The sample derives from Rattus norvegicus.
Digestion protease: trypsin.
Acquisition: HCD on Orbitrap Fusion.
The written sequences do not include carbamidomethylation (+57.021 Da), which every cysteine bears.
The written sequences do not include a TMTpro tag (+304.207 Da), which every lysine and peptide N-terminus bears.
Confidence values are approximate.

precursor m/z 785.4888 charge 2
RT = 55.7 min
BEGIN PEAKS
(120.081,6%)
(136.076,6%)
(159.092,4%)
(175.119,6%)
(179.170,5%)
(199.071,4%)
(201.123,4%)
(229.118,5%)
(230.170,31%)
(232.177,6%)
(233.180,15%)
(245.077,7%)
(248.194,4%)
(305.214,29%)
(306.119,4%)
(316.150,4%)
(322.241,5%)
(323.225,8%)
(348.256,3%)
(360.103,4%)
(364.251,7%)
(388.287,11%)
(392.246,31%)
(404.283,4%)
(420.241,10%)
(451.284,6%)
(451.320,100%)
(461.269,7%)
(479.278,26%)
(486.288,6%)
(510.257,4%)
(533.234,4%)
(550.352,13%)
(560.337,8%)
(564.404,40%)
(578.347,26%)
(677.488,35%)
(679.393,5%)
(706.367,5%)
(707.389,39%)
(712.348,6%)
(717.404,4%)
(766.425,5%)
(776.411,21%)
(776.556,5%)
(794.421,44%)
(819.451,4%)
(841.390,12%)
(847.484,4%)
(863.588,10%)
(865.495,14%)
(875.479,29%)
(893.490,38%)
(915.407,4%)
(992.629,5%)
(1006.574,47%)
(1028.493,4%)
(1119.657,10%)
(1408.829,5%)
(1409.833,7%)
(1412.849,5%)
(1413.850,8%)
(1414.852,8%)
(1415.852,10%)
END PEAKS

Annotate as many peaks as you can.
y1: 451.32
y2: 564.40
y3: 677.49
y4: 776.56
y5: 863.59
y6: 992.63
b1: 392.25
b2: 479.28
b3: 578.35
b4: 707.39
b5: 794.42
b6: 893.49
b7: 1006.57
b8: 1119.66
b2-H2O: 461.27
b3-H2O: 560.34
b5-H2O: 776.41
b6-H2O: 875.48
a1: 364.25
a2: 451.28
a3: 550.35
a4: 679.39
a5: 766.43
a6: 865.50
int VE-CO: 201.12
int VE: 229.12
int SVE: 316.15
cleaved tag: 305.21

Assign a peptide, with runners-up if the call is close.
1) SSVESVLIK | 99%

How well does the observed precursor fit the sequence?
We calculate m/z 785.4890, so the error is -0.3 ppm.

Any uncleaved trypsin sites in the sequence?
No.

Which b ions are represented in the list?
b1, b2, b3, b4, b5, b6, b7 and b8.

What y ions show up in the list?
y1, y2, y3, y4, y5 and y6.